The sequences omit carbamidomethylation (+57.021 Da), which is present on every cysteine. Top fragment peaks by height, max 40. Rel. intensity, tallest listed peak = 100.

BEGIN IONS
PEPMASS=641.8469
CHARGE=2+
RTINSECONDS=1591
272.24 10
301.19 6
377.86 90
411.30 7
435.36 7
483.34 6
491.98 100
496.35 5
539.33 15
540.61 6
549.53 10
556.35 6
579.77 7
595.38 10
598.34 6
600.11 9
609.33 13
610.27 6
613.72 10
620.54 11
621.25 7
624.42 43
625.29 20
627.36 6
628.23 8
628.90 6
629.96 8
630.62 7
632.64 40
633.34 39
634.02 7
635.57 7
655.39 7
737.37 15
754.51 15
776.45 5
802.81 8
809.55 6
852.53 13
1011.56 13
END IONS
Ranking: {"GQDLDVVQRPR": "confident, 99%"}
Elemental formula: C53H91N19O18 | Monoisotopic mass: 1281.6789 Da | Matched intensity: 60% | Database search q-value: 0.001 | Protein match: Plexin-B1 (Plxnb1, Q8CJH3) | Species: Mus musculus | Precursor neutral mass: 1281.679 Da | Order not fixed by the main ion series: Q8-R9, P10-R11
Explained peaks: 272.24 = y2; 301.19 = b3; 377.86 = y6++; 411.30 = y3-NH3; 435.36 = y7++; 491.98 = y8++; 539.33 = y4-NH3; 549.53 = y9++; 556.35 = y4; 613.72 = y10++; 628.23 = b6; 632.64 = precursor-H2O++; 655.39 = y5; 737.37 = y6-NH3; 754.51 = y6; 852.53 = y7-NH3; 1011.56 = b9

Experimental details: The specimen is from Mus musculus. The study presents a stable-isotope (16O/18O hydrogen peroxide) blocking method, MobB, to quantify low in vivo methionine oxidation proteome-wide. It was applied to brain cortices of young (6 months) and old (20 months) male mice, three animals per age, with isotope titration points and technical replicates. Sample details: strain: C57BL/6; material: brain cortex. Proteins were digested with trypsin. Measured on Orbitrap Fusion Lumos (CID). Fragment m/z values are accurate only to about 0.5.